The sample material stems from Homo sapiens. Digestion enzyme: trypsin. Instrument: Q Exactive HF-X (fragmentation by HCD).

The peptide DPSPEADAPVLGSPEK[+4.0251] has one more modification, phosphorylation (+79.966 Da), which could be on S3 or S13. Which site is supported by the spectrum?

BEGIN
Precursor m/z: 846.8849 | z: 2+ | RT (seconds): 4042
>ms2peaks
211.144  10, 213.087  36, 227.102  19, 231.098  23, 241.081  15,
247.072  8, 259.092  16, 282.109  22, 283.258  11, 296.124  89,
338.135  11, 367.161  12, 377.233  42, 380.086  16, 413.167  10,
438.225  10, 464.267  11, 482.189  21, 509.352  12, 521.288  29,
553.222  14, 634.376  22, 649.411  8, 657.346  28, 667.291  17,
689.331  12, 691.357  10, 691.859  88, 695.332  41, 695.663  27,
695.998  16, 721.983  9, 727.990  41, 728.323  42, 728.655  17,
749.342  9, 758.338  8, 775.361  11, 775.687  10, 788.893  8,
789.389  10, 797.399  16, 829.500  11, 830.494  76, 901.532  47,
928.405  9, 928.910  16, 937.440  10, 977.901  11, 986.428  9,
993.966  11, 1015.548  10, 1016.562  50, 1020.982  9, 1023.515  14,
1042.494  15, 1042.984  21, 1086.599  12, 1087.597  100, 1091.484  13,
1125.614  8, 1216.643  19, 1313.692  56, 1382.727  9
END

The modification resides on S3; written in full, DPS[+79.9663]PEADAPVLGSPEK[+4.0251]. Placement on S3 fits y_8 at 830.494, y_11 at 1087.597 and y_13 at 1313.692; placement on S13 does not.

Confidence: 99%
Assigned peaks:
1087.597	y_11
691.859	y_14-H3PO4²⁺
830.494	y_8
1313.692	y_13
1016.562	y_10
901.532	y_9
377.233	y_3
213.087	b_2
521.288	y_5
657.346	y_13²⁺
634.376	y_6
282.109	b_3-H3PO4
227.102	int(PE)
1216.643	y_12
380.086	b_3
464.267	y_4
413.167	int(PEAD)
1382.727	y_14-H3PO4